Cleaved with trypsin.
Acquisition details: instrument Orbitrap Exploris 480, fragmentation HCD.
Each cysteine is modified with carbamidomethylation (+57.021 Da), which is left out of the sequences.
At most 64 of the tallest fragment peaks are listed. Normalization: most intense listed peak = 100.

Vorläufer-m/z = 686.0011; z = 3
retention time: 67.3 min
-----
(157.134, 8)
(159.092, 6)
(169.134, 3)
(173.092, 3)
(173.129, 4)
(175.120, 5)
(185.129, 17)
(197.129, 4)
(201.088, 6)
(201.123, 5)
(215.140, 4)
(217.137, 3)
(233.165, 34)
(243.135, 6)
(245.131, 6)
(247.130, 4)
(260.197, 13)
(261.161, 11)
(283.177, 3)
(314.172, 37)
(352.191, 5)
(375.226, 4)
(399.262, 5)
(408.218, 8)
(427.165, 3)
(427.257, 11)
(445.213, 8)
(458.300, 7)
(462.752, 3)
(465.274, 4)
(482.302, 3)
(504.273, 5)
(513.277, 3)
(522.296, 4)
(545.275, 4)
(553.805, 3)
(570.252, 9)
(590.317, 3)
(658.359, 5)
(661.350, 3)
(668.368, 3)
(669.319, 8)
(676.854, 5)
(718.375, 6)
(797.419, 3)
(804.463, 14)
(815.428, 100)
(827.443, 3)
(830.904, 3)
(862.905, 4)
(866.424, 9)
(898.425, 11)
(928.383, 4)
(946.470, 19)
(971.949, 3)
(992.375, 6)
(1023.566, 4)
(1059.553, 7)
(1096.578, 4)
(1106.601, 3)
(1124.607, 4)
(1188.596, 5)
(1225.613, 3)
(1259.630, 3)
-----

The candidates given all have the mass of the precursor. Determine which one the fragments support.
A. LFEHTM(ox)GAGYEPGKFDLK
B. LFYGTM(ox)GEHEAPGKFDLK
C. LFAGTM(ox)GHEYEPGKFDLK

It is C, LFAGTM(ox)GHEYEPGKFDLK.

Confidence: very high, 99%
Peak labels: a2 233.165, y2 260.197, b2 261.161, int. PGK 283.177, y3 375.226, y4 522.296, int. PGKFD 545.275, int. PGKFDL 658.359, y7 804.463, y15-CH4SO^2 830.904, y15^2 862.905, y16-CH4SO^2 866.424, y16^2 898.425, y17^2 971.949, y9 1096.578, y10 1225.613
Looks chimeric with: IAELMPGASGAEVK/2 at m/z 686.86, with b2 185.129, b3 314.172, b4 427.257, y6 590.317, y7 661.350, y8 718.375, y9 815.428, y10 946.470, y11 1059.553, y12 1188.596, y13 1259.630